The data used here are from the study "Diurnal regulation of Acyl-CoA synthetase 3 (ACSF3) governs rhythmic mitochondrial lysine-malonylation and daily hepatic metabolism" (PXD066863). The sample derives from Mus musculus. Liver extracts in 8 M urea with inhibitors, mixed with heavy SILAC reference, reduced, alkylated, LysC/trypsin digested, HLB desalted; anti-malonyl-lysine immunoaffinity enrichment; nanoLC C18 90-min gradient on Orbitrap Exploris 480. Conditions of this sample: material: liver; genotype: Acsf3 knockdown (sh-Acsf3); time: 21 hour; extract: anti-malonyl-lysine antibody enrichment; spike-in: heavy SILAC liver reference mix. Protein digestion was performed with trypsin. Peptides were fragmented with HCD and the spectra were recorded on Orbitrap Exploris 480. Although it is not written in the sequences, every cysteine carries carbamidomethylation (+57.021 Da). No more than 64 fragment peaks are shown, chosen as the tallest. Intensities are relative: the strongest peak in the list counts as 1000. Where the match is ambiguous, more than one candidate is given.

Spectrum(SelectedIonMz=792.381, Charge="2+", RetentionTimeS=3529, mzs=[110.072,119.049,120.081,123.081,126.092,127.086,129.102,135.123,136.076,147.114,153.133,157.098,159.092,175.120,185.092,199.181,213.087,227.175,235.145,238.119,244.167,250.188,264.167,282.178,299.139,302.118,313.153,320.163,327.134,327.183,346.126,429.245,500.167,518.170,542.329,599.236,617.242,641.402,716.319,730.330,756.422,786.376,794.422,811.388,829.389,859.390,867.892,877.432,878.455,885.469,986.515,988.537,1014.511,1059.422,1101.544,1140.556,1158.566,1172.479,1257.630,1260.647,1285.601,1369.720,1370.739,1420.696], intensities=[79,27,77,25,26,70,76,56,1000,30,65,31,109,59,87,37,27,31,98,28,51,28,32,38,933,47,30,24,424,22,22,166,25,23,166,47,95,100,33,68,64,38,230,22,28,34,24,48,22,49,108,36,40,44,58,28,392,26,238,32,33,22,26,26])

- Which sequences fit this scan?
  * YYVGDTEDVLFEK(+6) | very high

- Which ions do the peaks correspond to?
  [(153.133, "y1"), (282.178, "y2"), (429.245, "y3"), (542.329, "y4"), (641.402, "y5"), (756.422, "y6"), (885.469, "y7"), (986.515, "y8"), (1101.544, "y9"), (1158.566, "y10"), (1257.630, "y11"), (1420.696, "y12"), (327.134, "b2"), (135.123, "y1-H2O"), (264.167, "y2-H2O"), (1140.556, "y10-H2O"), (299.139, "a2"), (129.102, "int. VG-CO"), (157.098, "int. VG"), (320.163, "int. YVG"), (346.126, "int. DTE"), (120.081, "imm F"), (136.076, "imm Y")]

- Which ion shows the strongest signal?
  The ion imm Y accounts for m/z 136.076: the immonium ion of tyrosine.

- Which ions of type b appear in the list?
  b2.

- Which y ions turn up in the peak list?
  y1, y2, y3, y4, y5, y6, y7, y8, y9, y10, y11 and y12.